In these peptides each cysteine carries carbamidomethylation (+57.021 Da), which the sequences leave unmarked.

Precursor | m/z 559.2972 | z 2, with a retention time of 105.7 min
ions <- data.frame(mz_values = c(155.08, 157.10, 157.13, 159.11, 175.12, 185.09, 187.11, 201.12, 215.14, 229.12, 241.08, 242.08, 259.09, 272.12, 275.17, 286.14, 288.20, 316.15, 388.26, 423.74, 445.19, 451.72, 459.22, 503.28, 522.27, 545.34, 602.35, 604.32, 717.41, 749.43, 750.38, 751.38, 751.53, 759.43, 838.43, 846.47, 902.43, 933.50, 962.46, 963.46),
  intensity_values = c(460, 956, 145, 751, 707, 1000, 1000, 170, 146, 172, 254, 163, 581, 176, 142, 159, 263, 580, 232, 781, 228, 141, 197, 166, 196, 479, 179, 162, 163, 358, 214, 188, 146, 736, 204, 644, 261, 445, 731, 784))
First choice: SPSPFVDLGAK
Confidence: 50%
Alternative assignments: SPSPFVDIGAK 50%
The I/L forms fit the peaks equally well.
Identified fragments for the first candidate: a2 at 157.10 | b2 at 185.09 | y2-NH3 at 201.12 | b3 at 272.12 | y3 at 275.17 | internal-DLG at 286.14 | y4 at 388.26 | y8(2+) at 423.74 | internal-PFVD at 459.22 | y5 at 503.28 | y6 at 602.35 | y7 at 749.43 | y8 at 846.47 | y9 at 933.50

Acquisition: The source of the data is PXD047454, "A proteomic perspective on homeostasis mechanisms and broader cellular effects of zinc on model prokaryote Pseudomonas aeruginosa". Derived from Pseudomonas aeruginosa PAO1. Sample details: material: cells; medium: M9 minimal medium; time: 16 h (mid-log phase). Protein digestion was performed with trypsin. The instrument was Q Exactive.